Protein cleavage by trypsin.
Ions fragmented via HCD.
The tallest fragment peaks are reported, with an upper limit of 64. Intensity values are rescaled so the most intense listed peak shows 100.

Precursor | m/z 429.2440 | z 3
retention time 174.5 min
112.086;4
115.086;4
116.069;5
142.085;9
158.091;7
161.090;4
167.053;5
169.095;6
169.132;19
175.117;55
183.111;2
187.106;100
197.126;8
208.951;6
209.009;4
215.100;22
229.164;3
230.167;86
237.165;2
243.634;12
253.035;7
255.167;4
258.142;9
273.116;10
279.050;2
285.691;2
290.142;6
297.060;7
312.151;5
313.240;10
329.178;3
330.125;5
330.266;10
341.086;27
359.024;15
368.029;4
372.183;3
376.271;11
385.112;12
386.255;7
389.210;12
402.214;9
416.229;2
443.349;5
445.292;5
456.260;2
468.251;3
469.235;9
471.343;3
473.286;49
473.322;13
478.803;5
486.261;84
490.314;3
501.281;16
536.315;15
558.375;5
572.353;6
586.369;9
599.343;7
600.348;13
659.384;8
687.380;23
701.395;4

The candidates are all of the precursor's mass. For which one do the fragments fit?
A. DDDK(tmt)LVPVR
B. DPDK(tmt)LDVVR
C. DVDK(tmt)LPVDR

Best fit: C
Looking at matched b and y ions, we get 1 for A, 1 for B and 11 for C.

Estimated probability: 0.90
Peak labels: 187.106 a2, 230.167 intact tag, 486.261 y4, 175.117 y1, 473.286 internal-DK(tmt), 687.380 b4, 215.100 b2, 169.132 internal-PV-CO, 536.315 y7++, 389.210 y3, 243.634 y4++, 273.116 y2-NH3, 469.235 y4-NH3, 586.369 internal-DK(tmt)L, 659.384 a4, 197.126 internal-PV, 599.343 y5, 158.091 y1-NH3, 290.142 y2, 572.353 internal-VDK(tmt), 478.803 y6++, 312.151 internal-PVD, 330.125 b3, 445.292 internal-DK(tmt)-CO, 443.349 internal-K(tmt)L-CO, 112.086 Imm-R-NH3, 372.183 y3-NH3, 471.343 internal-K(tmt)L, 468.251 y4-H2O